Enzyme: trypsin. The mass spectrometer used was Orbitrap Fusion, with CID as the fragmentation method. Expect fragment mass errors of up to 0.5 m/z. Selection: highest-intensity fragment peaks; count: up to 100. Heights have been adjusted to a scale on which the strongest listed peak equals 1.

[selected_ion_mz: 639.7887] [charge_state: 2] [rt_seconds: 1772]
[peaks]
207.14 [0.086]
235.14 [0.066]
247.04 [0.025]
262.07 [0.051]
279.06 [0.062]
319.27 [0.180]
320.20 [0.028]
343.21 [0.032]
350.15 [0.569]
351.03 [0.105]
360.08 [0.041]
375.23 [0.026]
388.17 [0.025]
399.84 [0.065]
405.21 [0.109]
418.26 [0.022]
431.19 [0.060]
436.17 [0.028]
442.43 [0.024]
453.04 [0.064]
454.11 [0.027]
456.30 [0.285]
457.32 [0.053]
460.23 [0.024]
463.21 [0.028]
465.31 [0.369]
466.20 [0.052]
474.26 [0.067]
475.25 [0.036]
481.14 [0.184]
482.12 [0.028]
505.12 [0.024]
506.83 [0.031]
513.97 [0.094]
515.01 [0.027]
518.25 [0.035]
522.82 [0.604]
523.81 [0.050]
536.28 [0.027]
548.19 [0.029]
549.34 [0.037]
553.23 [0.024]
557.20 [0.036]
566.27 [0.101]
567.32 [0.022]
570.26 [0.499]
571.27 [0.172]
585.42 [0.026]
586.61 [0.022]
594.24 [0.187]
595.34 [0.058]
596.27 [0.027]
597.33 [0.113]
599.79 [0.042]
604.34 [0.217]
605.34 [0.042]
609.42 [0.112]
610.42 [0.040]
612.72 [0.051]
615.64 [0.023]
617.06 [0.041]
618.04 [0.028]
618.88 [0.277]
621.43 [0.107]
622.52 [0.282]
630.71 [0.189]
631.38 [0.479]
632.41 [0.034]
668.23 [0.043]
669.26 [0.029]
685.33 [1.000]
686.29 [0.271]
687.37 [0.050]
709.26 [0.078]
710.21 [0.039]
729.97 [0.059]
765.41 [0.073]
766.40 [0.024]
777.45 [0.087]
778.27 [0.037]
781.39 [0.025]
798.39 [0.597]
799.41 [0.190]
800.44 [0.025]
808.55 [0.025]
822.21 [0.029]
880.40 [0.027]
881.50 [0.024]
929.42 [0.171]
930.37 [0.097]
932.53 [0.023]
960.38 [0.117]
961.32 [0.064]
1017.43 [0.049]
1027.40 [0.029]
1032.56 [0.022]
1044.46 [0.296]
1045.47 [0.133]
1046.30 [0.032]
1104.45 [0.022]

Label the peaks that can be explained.
a(2) (207.14), b(2) (235.14), y(2) (262.07), y(3) (319.27), b(3) (350.15), b(3) iso1 (351.03), y(4) (456.30), y(4) iso1 (457.32), b(4)-H2O (463.21), y(8)^2 (465.31), b(4) (481.14), b(4) iso1 (482.12), y(9)-H2O^2 (513.97), y(9)^2 (522.82), y(5)-NH3 (553.23), a(5) (566.27), y(5) (570.26), y(5) iso1 (571.27), b(5) (594.24), b(5) iso1 (595.34), y(10)^2 (604.34), prec-H2O^2 (630.71), y(6)-NH3 (668.23), y(6) (685.33), y(6) iso1 (686.29), b(6) (709.26), b(6) iso1 (710.21), y(7)-NH3 (781.39), y(7) (798.39), y(7) iso1 (799.41), y(8) (929.42), y(8) iso1 (930.37), b(8) (960.38), b(8) iso1 (961.32), b(9) (1017.43), y(9)-NH3 (1027.40), y(9) (1044.46), y(9) iso1 (1045.47), b(10) (1104.45)

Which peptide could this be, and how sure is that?
AYDMIDNHGSR
Conf.: 0.99

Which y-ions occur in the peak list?
y2, y3, y4, y5, y6, y7, y8, y9 and y10.

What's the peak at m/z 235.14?
The signal at m/z 235.14 corresponds to b(2), namely the first 2 residues (AY), charge 1+.

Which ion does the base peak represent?
What appears at m/z 685.33 is y(6), namely the last 6 residues (DNHGSR), charge 1+.

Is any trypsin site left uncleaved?
Zero.